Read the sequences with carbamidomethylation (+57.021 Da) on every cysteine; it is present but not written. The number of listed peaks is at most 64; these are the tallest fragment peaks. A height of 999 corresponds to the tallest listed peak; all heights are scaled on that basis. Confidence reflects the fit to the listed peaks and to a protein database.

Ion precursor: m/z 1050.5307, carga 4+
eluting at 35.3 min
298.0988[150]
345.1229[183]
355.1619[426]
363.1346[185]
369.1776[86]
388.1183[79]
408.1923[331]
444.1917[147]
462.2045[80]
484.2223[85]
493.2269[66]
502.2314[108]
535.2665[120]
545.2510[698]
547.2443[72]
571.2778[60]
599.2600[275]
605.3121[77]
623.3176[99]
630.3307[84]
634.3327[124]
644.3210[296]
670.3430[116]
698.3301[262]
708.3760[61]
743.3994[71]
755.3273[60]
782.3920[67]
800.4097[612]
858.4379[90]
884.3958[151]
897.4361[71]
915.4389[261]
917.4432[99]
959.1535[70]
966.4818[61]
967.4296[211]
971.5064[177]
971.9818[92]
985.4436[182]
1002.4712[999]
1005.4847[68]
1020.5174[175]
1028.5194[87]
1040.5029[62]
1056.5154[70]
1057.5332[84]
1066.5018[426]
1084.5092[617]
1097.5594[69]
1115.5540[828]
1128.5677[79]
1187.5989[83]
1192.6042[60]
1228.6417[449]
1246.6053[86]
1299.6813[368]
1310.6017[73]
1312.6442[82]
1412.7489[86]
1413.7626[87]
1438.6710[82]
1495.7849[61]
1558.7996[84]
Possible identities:
1) M[+15.9949]NTVHVGETVPEQFKLDLKAEQEM[+15.9949]LALLSDGVVHCTK (confidence 99%)
Calculated mass: 4198.0749 Da
Protein: Bacterioferritin (bfrB, A0A0K2G8K8)
Organism: Nitrospira moscoviensis
Order not fixed by the main ion series: M1-T3, G7-E8, P11-E12, F14-M24, G31-V32, C35-K37
Peak assignments:
298.0988[150] int HC
345.1229[183] b3-H2O
355.1619[426] int PEQ
363.1346[185] b3
369.1776[86] b7-H2O++
388.1183[79] unassigned
408.1923[331] y3
444.1917[147] b4-H2O
462.2045[80] b4
484.2223[85] b9-H2O++
493.2269[66] b9++
502.2314[108] int PEQF
535.2665[120] b5-CH4SO
545.2510[698] y4
547.2443[72] unassigned
571.2778[60] unassigned
599.2600[275] b5
605.3121[77] unassigned
623.3176[99] unassigned
630.3307[84] int PEQFK
634.3327[124] b6-CH4SO
644.3210[296] y5
670.3430[116] unassigned
698.3301[262] b6
708.3760[61] unassigned
743.3994[71] unassigned
755.3273[60] unassigned
782.3920[67] y7-H2O
800.4097[612] y7
858.4379[90] unassigned
884.3958[151] b8
897.4361[71] y8-H2O
915.4389[261] y8
917.4432[99] unassigned
959.1535[70] unassigned
966.4818[61] unassigned
967.4296[211] b9-H2O
971.5064[177] unassigned
971.9818[92] unassigned
985.4436[182] b9
1002.4712[999] y9
1005.4847[68] unassigned
1020.5174[175] b10-CH4SO
1028.5194[87] unassigned
1040.5029[62] unassigned
1056.5154[70] a10
1057.5332[84] unassigned
1066.5018[426] b10-H2O
1084.5092[617] b10
1097.5594[69] unassigned
1115.5540[828] y10
1128.5677[79] unassigned
1187.5989[83] unassigned
1192.6042[60] unassigned
1228.6417[449] y11
1246.6053[86] b12-CH4SO
1299.6813[368] y12
1310.6017[73] b12
1312.6442[82] unassigned
1412.7489[86] y13
1413.7626[87] y13 M+1
1438.6710[82] b13
1495.7849[61] unassigned
1558.7996[84] unassigned

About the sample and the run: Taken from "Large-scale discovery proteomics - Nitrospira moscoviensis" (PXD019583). Species of origin: Nitrospira moscoviensis. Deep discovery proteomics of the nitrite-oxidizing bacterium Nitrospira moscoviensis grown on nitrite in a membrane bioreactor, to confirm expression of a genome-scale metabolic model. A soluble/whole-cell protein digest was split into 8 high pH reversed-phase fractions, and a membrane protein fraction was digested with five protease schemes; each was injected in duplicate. Sample details: strain: M-1; genome: NZ_CP011801.1; material: cells; medium: NOB mineral salts medium with nitrite; setting: membrane bioreactor, steady state; extract: membrane protein fraction (DDM solubilised). The enzyme used for digestion was trypsin. Analysis was carried out on Q Exactive.